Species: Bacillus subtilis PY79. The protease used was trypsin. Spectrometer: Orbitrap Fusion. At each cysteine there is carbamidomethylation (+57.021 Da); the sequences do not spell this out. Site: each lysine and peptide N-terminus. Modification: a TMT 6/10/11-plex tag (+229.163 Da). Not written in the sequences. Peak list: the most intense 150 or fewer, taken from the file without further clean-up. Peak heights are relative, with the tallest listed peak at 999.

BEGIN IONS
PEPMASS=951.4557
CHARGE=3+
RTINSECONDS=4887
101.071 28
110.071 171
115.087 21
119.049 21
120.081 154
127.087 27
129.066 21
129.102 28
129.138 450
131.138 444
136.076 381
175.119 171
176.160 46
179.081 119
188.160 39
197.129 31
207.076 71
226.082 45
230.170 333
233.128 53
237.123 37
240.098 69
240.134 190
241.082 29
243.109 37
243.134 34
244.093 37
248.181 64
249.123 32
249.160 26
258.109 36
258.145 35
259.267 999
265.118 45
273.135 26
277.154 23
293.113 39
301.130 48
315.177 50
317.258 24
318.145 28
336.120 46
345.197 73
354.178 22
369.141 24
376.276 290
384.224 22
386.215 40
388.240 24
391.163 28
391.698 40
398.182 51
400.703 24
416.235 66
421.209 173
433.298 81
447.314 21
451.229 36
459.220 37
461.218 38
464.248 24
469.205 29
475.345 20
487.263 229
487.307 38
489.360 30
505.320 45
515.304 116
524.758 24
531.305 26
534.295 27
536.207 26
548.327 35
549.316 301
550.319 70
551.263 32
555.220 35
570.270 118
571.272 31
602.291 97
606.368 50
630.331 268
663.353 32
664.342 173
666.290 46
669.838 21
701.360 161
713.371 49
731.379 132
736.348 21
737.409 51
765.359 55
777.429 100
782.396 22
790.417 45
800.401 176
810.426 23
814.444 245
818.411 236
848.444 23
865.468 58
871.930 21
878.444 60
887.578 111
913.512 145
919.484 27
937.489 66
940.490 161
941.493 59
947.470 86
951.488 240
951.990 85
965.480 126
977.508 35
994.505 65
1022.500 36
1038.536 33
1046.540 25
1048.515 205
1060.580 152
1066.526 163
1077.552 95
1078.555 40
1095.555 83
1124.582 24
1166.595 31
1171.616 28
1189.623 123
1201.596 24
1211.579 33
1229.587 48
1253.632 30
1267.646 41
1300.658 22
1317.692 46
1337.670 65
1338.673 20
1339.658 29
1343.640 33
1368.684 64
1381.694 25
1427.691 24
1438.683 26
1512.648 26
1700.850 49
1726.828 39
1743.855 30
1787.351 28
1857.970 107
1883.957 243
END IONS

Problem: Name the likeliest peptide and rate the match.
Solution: DAVDTSFTYNQQEFVIVDTAGM[Oxidation]R
Estimated confidence: almost certain, 99%

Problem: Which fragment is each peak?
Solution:
101.071	immonium Q
120.081	immonium F
129.138	reporter ion
131.138	reporter ion
136.076	immonium Y
175.119	y1
230.170	whole tag
315.177	y3-CH4SO
345.197	b1
386.215	y4-CH4SO
388.240	a2
416.235	b2
487.263	y5-CH4SO
487.307	a3
515.304	b3
551.263	y5
602.291	y6-CH4SO
630.331	b4
666.290	y6
701.360	y7-CH4SO
713.371	b5-H2O
731.379	b5
765.359	y7
790.417	a6
800.401	b6-H2O
814.444	y8-CH4SO
818.411	b6
878.444	y8
913.512	y9-CH4SO
937.489	a7
947.470	b7-H2O
965.480	b7
977.508	y9
1038.536	a8
1048.515	b8-H2O
1060.580	y10-CH4SO
1066.526	b8
1124.582	y10
1189.623	y11-CH4SO
1201.596	a9
1211.579	b9-H2O
1229.587	b9
1253.632	y11
1343.640	b10
1381.694	y12

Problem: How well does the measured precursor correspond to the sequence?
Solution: The m/z calculates to 951.4585, so the error is -3.0 ppm.

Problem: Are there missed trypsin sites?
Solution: Zero missed sites.

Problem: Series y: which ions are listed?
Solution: y1, y5, y6, y7, y8, y9, y10, y11 and y12.

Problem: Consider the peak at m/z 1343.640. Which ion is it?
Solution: m/z 1343.640 is due to b10, that is, the first 10 residues (DAVDTSFTYN), charge 1+.